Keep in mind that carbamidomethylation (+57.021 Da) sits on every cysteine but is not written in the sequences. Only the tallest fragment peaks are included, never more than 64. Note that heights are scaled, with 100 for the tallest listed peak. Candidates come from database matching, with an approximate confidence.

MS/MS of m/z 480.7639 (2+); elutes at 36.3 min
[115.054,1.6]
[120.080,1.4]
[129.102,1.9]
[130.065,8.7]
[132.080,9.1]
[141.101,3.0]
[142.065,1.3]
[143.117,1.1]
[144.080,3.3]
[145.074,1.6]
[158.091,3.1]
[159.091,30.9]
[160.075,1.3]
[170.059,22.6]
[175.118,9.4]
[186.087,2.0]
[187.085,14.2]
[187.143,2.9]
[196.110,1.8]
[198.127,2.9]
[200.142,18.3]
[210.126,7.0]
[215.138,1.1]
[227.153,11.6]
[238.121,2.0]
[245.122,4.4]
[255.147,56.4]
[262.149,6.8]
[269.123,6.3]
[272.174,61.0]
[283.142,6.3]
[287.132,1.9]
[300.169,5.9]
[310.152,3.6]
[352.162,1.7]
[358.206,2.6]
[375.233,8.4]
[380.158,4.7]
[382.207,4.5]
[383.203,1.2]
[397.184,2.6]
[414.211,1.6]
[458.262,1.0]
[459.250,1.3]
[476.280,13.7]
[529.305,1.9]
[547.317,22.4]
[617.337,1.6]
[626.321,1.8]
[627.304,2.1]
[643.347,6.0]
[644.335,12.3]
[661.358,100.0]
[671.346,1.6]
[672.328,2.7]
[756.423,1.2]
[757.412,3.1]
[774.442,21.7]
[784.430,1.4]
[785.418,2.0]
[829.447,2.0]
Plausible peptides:
#1 WINATISR: 99%
Elemental formula: C43H69N13O12 | Theoretical neutral mass: 959.5189 Da | Matched intensity: 61% | Source protein: Serine protease 48 (PRSS48, Q7RTY5) | Order not fixed by the main ion series: none
Explained peaks: 158.09 y1-NH3, 159.09 immonium W, 175.12 y1, 186.09 int(NA), 187.14 int(TI-CO), 215.14 int(TI), 245.12 y2-NH3, 262.15 y2, 269.12 int(NAT-H2O), 272.17 a2, 287.13 int(NAT), 300.17 b2, 358.21 y3-NH3, 375.23 y3, 397.18 b3-NH3, 414.21 b3, 459.25 y4-NH3, 476.28 y4, 529.31 y5-H2O, 547.32 y5, 643.35 y6-H2O, 644.34 y6-NH3, 661.36 y6, 757.41 y7-NH3, 774.44 y7

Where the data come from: Sample organism: Homo sapiens. Digestion enzyme: trypsin. Dissociation method: HCD.